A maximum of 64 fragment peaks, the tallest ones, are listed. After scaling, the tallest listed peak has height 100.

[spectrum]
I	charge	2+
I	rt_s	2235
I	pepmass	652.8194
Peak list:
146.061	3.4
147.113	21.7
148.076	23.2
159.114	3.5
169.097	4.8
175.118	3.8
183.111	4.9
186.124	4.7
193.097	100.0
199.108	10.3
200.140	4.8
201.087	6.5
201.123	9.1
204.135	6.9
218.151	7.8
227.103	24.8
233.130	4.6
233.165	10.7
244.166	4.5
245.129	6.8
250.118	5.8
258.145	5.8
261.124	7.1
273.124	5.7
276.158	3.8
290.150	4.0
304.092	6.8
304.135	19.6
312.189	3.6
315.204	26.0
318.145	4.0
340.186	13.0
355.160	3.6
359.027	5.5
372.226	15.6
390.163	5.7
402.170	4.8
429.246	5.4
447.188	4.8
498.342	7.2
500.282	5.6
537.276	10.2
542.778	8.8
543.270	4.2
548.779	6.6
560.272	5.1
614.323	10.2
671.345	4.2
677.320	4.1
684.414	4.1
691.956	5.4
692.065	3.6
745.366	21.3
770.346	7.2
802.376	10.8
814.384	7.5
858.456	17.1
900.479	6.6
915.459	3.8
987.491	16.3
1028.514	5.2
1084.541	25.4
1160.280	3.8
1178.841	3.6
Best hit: (cam)-YPEIMNANPAK
Assignment confidence: 0.90
Competing matches: none
Formula: C57H89N15O18S
Theoretical neutral mass: 1303.6231 Da
Explained intensity: 56%
Backbone bonds with an ion: 10 of 10
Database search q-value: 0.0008
Source protein: Secretogranin-2 (SCG2, P20616)
Location: 511-521
Protein's organism: Bos taurus
Order not shown by the fragments: none
Peak labels: 147.113 [y1], 169.097 [internal-PA], 193.097 [a1], 199.108 [internal-PE-CO], 200.140 [y2-H2O], 201.123 [y2-NH3], 218.151 [y2], 227.103 [internal-PE], 290.150 [a2], 315.204 [y3], 318.145 [b2], 340.186 [internal-PEI], 429.246 [y4], 447.188 [b3], 500.282 [y5], 542.778 [y10++], 560.272 [b4], 614.323 [y6], 745.366 [y7], 858.456 [y8], 987.491 [y9], 1084.541 [y10]

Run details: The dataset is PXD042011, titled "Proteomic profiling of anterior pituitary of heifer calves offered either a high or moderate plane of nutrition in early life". Organism(s): Bos taurus. Experimental condition: material: anterior pituitary; time: 21 weeks of age. Proteins were proteolysed with trypsin. Instrument used: Q Exactive HF. Fragmentation used: HCD.